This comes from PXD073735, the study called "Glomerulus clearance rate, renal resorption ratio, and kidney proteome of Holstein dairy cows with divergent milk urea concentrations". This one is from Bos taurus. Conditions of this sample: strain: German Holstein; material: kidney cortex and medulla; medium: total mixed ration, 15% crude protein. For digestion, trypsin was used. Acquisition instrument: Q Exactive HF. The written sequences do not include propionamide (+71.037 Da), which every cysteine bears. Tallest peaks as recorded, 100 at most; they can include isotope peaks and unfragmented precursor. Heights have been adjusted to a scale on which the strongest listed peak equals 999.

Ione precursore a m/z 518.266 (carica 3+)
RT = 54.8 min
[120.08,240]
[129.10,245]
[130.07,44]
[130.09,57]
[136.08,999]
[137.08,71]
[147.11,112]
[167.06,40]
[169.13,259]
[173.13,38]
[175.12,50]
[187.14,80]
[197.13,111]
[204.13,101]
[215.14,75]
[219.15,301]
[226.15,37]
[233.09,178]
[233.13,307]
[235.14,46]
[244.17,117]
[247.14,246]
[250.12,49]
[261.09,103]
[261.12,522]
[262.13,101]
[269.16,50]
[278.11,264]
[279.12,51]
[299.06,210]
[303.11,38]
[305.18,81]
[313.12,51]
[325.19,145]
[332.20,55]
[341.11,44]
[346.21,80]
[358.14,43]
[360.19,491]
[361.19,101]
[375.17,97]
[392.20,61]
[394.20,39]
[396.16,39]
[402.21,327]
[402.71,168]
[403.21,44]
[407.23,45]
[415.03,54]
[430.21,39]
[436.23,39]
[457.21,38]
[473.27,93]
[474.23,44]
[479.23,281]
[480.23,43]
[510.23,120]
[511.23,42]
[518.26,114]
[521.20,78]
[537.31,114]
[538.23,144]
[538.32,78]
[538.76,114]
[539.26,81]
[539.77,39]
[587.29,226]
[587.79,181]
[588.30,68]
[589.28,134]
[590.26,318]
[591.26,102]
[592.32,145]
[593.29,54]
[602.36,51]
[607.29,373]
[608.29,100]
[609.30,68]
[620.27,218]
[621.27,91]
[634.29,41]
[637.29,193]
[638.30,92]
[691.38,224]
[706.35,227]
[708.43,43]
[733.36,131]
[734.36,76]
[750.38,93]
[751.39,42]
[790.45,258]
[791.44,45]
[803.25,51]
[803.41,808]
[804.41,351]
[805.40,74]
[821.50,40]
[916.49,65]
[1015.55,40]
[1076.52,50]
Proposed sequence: YNPYVLPVQCTGK, probability 0.99
PTMs: only the fixed ones | Matched intensity: 67% | Neutral mass: 1551.776 Da | Residues the ladder does not order: Y1-N2
Ion assignments:
  136.08 immonium Y
  803.41 y7
  261.12 int PY
  360.19 int PYV
  607.29 y5
  804.41 y7 isotope
  402.21 y7++
  590.26 y5-NH3
  233.13 int PY-CO
  479.23 y4
  278.11 b2
  169.13 int PV-CO
  129.10 y1-H2O
  706.35 y6
  620.27 b5-NH3
  637.29 b5
  402.71 y7++ isotope
  325.19 int PVQ
  538.23 b4
  589.28 y5-H2O
  733.36 b6-NH3
  510.23 a4
  147.11 y1
  197.13 int PV
  261.09 b2-NH3
  591.26 y5-NH3 isotope
  204.13 y2
  262.13 int PY isotope
  361.19 int PYV isotope
  608.29 y5 isotope
  375.17 b3
  473.27 int PYVL
  750.38 b6
  638.30 b5 isotope
  621.27 b5-NH3 isotope
  305.18 y3
  521.20 b4-NH3
  734.36 b6-NH3 isotope
  137.08 immonium Y isotope
  609.30 a5
  916.49 y8
  130.09 y1-NH3
  279.12 b2 isotope
  250.12 a2
  403.21 y7++ 2nd isotope
  358.14 b3-NH3
  511.23 a4 isotope
  751.39 b6 isotope
  1015.55 y9
  303.11 int QC
Probable second peptide in the scan: VFVVGVGMTK, 2+, precursor 518.80. Ions: b2 247.14, b3 346.21, y4 436.23, y6 592.32, y7 691.38, y8 790.45